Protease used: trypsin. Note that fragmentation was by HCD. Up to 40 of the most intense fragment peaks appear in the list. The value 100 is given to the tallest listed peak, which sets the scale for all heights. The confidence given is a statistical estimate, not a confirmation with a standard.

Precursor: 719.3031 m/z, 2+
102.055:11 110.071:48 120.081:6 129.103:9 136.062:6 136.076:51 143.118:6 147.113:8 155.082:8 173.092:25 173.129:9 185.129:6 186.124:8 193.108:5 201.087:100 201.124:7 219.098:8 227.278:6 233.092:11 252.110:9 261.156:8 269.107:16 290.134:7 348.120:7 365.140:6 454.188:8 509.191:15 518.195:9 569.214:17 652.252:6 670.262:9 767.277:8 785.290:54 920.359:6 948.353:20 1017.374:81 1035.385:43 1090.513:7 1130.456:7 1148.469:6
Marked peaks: immonium E = 102.055; immonium H = 110.071; immonium Y = 136.076; int(SI-28) = 173.129; int(IA) = 185.129; y2-18 = 201.087; int(SI) = 201.124; y2 = 219.098; b2 = 269.107; y3 = 290.134; b3-18 = 365.140; b4 = 454.188; b9-18^2 = 509.191; b9^2 = 518.195; b5 = 569.214; b6-18 = 652.252; b6 = 670.262; b7-18 = 767.277; b7 = 785.290; a8 = 920.359; b8 = 948.353; b9-18 = 1017.374; b9 = 1035.385; b10-18 = 1130.456; b10 = 1148.469
Candidates:
  HMNADTDYSIAEA - 99%
PTMs: none | Molecular formula: C59H88N16O24S | Theoretical neutral mass: 1436.5878 Da | Mass error: +2.7 ppm | Cleavages seen: 9 of 12 | Cleavage: one end was not made by the enzyme | Order taken from the database: H1-M2, N3-A4, E12-A13